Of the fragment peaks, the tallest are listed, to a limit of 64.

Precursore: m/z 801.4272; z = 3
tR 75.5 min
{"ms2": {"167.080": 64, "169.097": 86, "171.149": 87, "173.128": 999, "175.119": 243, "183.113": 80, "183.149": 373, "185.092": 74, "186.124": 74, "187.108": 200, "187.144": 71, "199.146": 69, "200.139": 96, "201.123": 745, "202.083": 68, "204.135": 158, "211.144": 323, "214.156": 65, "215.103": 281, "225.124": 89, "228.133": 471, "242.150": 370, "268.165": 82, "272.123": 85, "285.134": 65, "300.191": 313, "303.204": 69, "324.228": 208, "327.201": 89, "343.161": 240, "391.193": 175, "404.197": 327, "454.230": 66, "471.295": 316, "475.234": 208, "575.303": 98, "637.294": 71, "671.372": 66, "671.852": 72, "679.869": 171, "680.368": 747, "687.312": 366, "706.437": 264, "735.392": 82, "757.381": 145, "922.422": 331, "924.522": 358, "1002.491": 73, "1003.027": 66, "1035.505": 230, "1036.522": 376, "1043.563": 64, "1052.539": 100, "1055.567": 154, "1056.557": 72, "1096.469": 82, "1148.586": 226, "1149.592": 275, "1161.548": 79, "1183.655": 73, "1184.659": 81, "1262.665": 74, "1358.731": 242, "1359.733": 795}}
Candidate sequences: {"SIVVSNFEETIKMPINEPAVGK": "very likely, 90%"}
PTMs: none | Monoisotopic mass: 2401.2563 Da | Precursor error: +1.4 ppm | Explained intensity: 35% | Backbone bonds with an ion: 9 of 21 | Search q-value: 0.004 | Observed mass: 2401.260 Da | Order not shown by the fragments: S1-I2, S5-I11, P14-E17, P18-A19, G21-K22
Identified fragments: 173.128 -> a2, 201.123 -> b2, 228.133 -> internal-AVG, 924.522 -> y9, 471.295 -> y5, 300.191 -> b3, 1149.592 -> y21-17^2, 187.108 -> y2-17, 204.135 -> y2, 1055.567 -> y10, 268.165 -> internal-PAV, 1184.659 -> y11 M+1, 183.113 -> b2-18, 186.124 -> y2-18, 1183.655 -> y11, 1002.491 -> y18^2, 303.204 -> y3, 454.230 -> internal-PINE

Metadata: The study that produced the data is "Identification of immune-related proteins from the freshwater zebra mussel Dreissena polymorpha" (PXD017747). Organism: Dreissena polymorpha. Proteins were cut into peptides with trypsin. The experiment used Q Exactive HF as its mass spectrometer.